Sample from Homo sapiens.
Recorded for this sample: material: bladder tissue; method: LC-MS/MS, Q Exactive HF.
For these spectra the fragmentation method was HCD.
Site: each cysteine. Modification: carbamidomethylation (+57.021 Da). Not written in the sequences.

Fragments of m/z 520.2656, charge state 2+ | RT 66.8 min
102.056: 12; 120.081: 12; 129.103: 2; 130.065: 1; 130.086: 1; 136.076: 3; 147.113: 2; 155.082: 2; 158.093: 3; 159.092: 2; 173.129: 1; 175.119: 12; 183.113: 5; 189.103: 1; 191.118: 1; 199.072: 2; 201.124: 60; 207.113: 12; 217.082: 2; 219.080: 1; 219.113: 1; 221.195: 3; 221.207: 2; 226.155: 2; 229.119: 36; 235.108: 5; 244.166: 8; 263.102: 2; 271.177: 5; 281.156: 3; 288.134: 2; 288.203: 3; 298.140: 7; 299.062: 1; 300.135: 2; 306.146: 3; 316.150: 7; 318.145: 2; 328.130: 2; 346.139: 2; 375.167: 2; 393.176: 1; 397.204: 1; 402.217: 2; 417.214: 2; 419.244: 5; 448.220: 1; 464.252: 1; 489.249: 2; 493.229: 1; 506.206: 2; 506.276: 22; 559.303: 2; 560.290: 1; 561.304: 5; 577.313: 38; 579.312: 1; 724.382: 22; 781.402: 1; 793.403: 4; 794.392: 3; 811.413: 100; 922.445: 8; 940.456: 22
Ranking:
#1 VESFASMLR, 99%
PTMs: none
Mass error: -0.2 ppm
Explained intensity: 86%
Backbone bonds with an ion: 8 of 8
From protein: Small ribosomal subunit protein bS1m (MRPS28, Q9Y2Q9)
Assignments: 175.119 [y1], 288.203 [y2], 419.244 [y3], 506.276 [y4], 577.313 [y5], 724.382 [y6], 811.413 [y7], 940.456 [y8], 229.119 [b2], 316.150 [b3], 158.093 [y1-17], 271.177 [y2-17], 402.217 [y3-17], 489.249 [y4-17], 559.303 [y5-18], 560.290 [y5-17], 793.403 [y7-18], 794.392 [y7-17], 397.204 [y7-18(2+)], 922.445 [y8-18], 298.140 [b3-18], 201.124 [a2], 191.118 [int(FA-28)], 199.072 [int(ES-18)], 207.113 [int(SF-28)], 217.082 [int(ES)], 219.080 [int(SM)], 219.113 [int(FA)], 235.108 [int(SF)], 288.134 [int(SFA-18)], 306.146 [int(SFA)], 393.176 [int(SFAS)], 102.056 [E immonium], 120.081 [F immonium]